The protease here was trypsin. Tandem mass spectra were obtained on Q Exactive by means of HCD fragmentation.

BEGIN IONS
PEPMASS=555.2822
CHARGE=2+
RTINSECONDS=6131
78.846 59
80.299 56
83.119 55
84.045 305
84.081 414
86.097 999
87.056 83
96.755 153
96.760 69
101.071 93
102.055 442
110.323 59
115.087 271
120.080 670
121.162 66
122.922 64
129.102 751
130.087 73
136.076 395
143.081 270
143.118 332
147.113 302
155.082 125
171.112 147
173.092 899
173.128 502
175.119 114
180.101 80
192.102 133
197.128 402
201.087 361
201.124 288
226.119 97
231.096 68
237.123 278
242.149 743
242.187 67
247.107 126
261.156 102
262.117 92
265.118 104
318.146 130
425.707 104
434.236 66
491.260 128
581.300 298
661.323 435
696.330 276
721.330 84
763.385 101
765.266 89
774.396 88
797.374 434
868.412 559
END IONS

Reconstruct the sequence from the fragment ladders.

Precursor m/z 555.2822 at 2+ works out to 1108.550 Da neutral mass.

The y ladder begins at 19.018 (water plus a proton) and is read from the C-terminus:
y1 175.119: +156.101 = R
y(n) 434.236: +259.117 = a gap consistent with C(+57.02) + V, or K + M, or M + Q
y(n) 581.300: +147.064 = F
y(n) 696.330: +115.030 = D
y(n) 797.374: +101.044 = T
y(n) 868.412: +71.038 = A
Delta mass, final y ion to intact peptide (MH+): 241.15 = a gap consistent with L/I + Q

b series | from N-terminus | start H+ (1.007):
b2 143.081: +142.074 = tentatively A + A
b3 242.149: +99.068 = V

That gives (142.074 Da)VATDF(259.117 Da)R; these steps do not settle the rest.

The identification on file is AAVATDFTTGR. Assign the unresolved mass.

AA accounts for the 142.074 gap (calc. 142.074).
TTG accounts for the 259.117 gap (calc. 259.117).
Total: 1108.551 Da calculated, 1108.550 Da from the precursor.

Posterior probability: 99%
Fragment ions: 242.149 (b3) | 120.080 (Imm-F) | 868.412 (y8) | 797.374 (y7) | 581.300 (y5) | 696.330 (y6) | 115.087 (a2) | 143.081 (b2) | 175.119 (y1) | 425.707 (y8-18^2) | 434.236 (y4)